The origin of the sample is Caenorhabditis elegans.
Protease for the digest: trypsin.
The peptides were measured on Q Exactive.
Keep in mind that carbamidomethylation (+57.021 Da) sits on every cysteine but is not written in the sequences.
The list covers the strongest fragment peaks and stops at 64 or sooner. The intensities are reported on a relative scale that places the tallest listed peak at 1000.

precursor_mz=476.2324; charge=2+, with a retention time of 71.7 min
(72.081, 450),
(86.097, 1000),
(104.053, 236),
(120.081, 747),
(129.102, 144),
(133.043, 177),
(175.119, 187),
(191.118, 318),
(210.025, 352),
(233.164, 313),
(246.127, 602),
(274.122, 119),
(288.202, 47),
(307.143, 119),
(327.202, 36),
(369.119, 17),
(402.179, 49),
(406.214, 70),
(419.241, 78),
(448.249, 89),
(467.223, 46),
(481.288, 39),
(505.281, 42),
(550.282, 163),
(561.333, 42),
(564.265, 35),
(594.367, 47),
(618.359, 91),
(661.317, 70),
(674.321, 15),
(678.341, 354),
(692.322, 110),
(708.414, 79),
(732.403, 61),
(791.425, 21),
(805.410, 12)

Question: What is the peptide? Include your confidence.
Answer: CLQMMLR
Reliability: 99%

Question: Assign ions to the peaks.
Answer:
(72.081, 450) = n/a,
(86.097, 1000) = immonium L/I,
(104.053, 236) = immonium M,
(120.081, 747) = n/a,
(129.102, 144) = n/a,
(133.043, 177) = a1+,
(175.119, 187) = y1+,
(191.118, 318) = n/a,
(210.025, 352) = n/a,
(233.164, 313) = n/a,
(246.127, 602) = a2+,
(274.122, 119) = b2+,
(288.202, 47) = y2+,
(307.143, 119) = n/a,
(327.202, 36) = n/a,
(369.119, 17) = n/a,
(402.179, 49) = b3+,
(406.214, 70) = n/a,
(419.241, 78) = y3+,
(448.249, 89) = n/a,
(467.223, 46) = precursor-H2O++,
(481.288, 39) = n/a,
(505.281, 42) = n/a,
(550.282, 163) = y4+,
(561.333, 42) = n/a,
(564.265, 35) = n/a,
(594.367, 47) = n/a,
(618.359, 91) = n/a,
(661.317, 70) = y5-NH3+,
(674.321, 15) = n/a,
(678.341, 354) = y5+,
(692.322, 110) = n/a,
(708.414, 79) = n/a,
(732.403, 61) = n/a,
(791.425, 21) = y6+,
(805.410, 12) = n/a